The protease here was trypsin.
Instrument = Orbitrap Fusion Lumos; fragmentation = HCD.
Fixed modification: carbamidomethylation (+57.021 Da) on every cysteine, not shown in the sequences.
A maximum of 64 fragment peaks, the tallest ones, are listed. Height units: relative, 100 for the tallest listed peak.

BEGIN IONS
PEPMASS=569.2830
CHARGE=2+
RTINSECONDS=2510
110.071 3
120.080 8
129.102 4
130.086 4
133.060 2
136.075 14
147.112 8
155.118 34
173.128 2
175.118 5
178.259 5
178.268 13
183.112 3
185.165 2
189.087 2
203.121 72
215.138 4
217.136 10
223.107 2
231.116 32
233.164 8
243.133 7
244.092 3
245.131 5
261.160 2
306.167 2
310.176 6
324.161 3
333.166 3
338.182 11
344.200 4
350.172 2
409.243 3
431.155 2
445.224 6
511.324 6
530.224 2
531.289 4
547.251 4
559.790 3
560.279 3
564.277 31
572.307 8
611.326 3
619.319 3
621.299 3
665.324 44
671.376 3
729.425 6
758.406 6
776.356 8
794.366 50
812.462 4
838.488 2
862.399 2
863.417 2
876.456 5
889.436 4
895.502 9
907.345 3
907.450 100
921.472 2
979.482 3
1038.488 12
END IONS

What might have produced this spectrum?
VMLETPEYR (confidence 99%)

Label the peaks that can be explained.
907.450 is y7 | 203.121 is a2 | 794.366 is y6 | 665.324 is y5 | 231.116 is b2 | 564.277 is y4 | 136.075 is immonium Y | 1038.488 is y8 | 338.182 is y2 | 217.136 is internal ML-28 | 776.356 is y6-18 | 243.133 is internal LE | 445.224 is y7-18^2+ | 245.131 is internal ML | 175.118 is y1 | 889.436 is y7-18 | 215.138 is internal LE-28 | 344.200 is b3 | 547.251 is y4-17 | 560.279 is prec-18^2+ | 333.166 is y5^2+ | 324.161 is y5-18^2+
Likely also present: ESYSVYVYK, charge 2, m/z 569.28; its peaks: 147.112 is y1 | 310.176 is y2 | 409.243 is y3 | 572.307 is y4 | 671.376 is y5 | 758.406 is y6 | 921.472 is y7